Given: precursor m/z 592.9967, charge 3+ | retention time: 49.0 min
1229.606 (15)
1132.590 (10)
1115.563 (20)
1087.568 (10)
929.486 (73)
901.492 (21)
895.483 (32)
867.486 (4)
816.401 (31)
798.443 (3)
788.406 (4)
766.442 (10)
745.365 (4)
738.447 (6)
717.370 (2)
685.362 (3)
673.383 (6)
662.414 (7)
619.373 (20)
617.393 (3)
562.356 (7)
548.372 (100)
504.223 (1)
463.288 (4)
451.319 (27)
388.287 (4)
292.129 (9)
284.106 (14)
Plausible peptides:
#1 MSERQLALWNPK[TMTpro] | high, 99%
Modifications: a TMTpro tag on K12 | Monoisotopic mass: 1775.9677 Da | Mass error: +0.3 ppm | Backbone bonds with an ion: 7 of 11 | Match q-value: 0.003 | Protein's organism: Homo sapiens | Observed mass: 1775.968 Da
Assignments: y2+ = 548.372, b8+ = 929.486, b7+ = 816.401, y1+ = 451.319, a8+ = 901.492, b9+ = 1115.563, b10+ = 1229.606, a9+ = 1087.568, y3+ = 662.414, b6+ = 745.365, a7+ = 788.406, a6+ = 717.370, b4+ = 504.223

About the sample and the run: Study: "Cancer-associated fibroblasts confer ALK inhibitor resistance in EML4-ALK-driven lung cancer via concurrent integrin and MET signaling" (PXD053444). organism=Homo sapiens. The study asks how cancer-associated fibroblasts make EML4-ALK-driven non-small cell lung cancer cells resistant to ALK kinase inhibitors. Cell-type-specific labelling with amino acid precursors (CTAP) was combined with TMTpro 16-plex expression proteomics to compare cancer cells in monoculture and in coculture with fibroblasts, treated with vehicle (DMSO) or an ALK inhibitor, with 4 replicates each. All runs here are high-pH fractions of one multiplexed pool. For digestion, trypsin was used. The instrument in this experiment was Q Exactive.